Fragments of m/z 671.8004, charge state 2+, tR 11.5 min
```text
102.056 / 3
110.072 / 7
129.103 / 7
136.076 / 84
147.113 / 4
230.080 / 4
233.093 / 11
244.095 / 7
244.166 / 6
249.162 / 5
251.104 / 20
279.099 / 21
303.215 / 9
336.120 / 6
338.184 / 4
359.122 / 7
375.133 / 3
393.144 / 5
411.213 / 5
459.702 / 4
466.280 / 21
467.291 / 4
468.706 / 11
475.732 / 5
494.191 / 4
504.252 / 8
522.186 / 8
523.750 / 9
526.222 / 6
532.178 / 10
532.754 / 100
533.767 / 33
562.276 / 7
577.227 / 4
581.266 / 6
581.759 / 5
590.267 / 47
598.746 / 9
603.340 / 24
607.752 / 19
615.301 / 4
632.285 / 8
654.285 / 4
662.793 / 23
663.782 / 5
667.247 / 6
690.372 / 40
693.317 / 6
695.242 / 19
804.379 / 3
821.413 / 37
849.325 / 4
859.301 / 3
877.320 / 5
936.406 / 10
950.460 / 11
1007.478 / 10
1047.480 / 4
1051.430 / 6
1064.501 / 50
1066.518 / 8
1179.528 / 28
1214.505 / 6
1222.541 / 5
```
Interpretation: YDGGEMSHYRK
Chance of being right: 0.99
Molecular formula: C57H83N17O19S | Monoisotopic mass: 1341.5772 Da | Error: +6.7 ppm | Share of listed intensity explained: 75% | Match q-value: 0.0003
Fragment matches: Imm-E = 102.056, Imm-H = 110.072, y_1-H2O = 129.103, Imm-Y = 136.076, y_1 = 147.113, internal DGG = 230.080, internal GGE = 244.095, a_2 = 251.104, b_2 = 279.099, y_2 = 303.215, b_3 = 336.120, internal DGGE = 359.122, b_4-H2O = 375.133, b_4 = 393.144, y_6++ = 411.213, y_3 = 466.280, y_7++ = 475.732, a_5 = 494.191, b_5 = 522.186, y_9-H2O++ = 523.750, y_9++ = 532.754, y_10-H2O++ = 581.266, y_10-NH3++ = 581.759, y_10++ = 590.267, b_10++ = 598.746, y_4 = 603.340, parent-H2O++ = 662.793, y_5 = 690.372, y_6-NH3 = 804.379, y_6 = 821.413, a_8 = 849.325, b_8-H2O = 859.301, b_8 = 877.320, y_7 = 950.460, y_8 = 1007.478, y_9-NH3 = 1047.480, y_9 = 1064.501, y_10 = 1179.528

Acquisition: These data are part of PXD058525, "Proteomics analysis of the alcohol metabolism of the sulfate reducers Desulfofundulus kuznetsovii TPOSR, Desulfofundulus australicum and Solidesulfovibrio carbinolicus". Sample conditions: material: cells; genotype: wild type; treatment: electron donor: ethanol; dose: 20 mM; medium: sulfate basal medium with cobalt and vitamin B12; time: mid-exponential phase. Digestion: trypsin. Run on Orbitrap Exploris 480, fragmented with HCD.